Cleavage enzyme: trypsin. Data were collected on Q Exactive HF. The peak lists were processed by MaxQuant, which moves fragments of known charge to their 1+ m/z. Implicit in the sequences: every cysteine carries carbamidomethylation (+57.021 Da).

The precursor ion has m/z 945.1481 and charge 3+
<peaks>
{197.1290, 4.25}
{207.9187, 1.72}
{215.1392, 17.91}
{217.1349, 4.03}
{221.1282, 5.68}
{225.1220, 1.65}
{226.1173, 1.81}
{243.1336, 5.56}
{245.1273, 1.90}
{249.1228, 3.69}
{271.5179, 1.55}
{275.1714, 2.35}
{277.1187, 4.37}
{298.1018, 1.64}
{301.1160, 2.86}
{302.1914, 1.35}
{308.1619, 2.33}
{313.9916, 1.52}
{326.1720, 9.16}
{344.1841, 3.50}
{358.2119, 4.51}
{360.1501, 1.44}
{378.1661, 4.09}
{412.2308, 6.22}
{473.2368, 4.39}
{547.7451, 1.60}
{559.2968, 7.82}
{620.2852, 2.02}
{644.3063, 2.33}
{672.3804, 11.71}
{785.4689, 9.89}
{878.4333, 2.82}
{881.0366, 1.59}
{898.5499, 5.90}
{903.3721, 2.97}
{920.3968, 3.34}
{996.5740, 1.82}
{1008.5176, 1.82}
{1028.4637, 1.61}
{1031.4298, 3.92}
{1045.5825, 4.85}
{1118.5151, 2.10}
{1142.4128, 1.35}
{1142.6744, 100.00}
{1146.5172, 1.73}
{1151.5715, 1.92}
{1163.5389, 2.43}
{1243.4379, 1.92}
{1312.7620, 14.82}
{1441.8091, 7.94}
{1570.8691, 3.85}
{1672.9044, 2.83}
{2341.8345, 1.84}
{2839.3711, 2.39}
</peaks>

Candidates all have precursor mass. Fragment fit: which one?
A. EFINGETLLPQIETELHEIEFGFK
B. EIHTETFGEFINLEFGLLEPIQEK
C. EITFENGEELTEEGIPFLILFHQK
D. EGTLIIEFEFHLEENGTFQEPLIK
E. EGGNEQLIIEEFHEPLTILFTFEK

Select C (EITFENGEELTEEGIPFLILFHQK).

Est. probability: 0.99
Marked peaks: y9 1142.6744, a2 215.1392, y11 1312.7620, y5 672.3804, y6 785.4689, b3-H2O 326.1720, y12 1441.8091, y4 559.2968, y3 412.2308, y7 898.5499, int. TF-CO 221.1282, b2 243.1336, int. IPF 358.2119, b4-H2O 473.2368, int. FE 277.1187, int. TFE 378.1661, int. PF-CO 217.1349, b9-H2O 1031.4298, y13 1570.8691, int. TF 249.1228, b3 344.1841, b8 920.3968, b8-NH3 903.3721, int. ENG 301.1160, y2 275.1714, b5 620.2852, int. PF 245.1273, b2-H2O 225.1220